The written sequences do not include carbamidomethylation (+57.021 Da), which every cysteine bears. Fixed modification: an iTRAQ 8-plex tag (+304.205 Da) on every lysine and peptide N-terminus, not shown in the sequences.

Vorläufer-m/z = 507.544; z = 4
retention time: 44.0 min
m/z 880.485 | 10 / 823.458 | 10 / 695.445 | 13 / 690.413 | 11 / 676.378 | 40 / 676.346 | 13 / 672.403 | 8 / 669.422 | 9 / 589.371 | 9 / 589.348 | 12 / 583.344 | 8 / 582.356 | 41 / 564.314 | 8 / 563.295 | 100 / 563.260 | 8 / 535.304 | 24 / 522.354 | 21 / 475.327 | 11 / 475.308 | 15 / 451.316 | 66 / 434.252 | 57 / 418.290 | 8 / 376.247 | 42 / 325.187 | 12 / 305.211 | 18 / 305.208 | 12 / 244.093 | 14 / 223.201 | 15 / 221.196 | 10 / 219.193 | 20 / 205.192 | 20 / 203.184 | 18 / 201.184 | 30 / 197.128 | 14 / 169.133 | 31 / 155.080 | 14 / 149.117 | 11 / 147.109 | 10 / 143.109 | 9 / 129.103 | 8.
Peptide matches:
* EEIFGPVQQIMK, 90%
Molecular formula: C78[13C]14H151N21[15N]2O25S
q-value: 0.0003
Protein match: Aldehyde dehydrogenase domain-containing protein (ALDH1A1, A0ABI7Y9T4)
Protein positions: 399-410
Protein's organism: Felis catus
Stretches of unproven order: G5-Q9
Marked peaks: 451.32 y1 +K; 582.36 y2 +M; 695.45 y3 +I; 434.25 b1 +E; 563.30 b2 +E; 676.38 b3 +I; 823.46 b4 +F; 535.30 a2; 155.08 internal GP; 169.13 internal PV-CO; 197.13 internal PV; 325.19 internal PVQ; 305.21 tag ion

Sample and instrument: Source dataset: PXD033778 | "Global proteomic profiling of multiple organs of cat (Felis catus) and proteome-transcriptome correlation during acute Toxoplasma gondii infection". Source species: Felis catus. Sample conditions: time: 7 days post-infection. The peptides come from proteins digested with trypsin. Mass spectrometer used: TripleTOF 5600.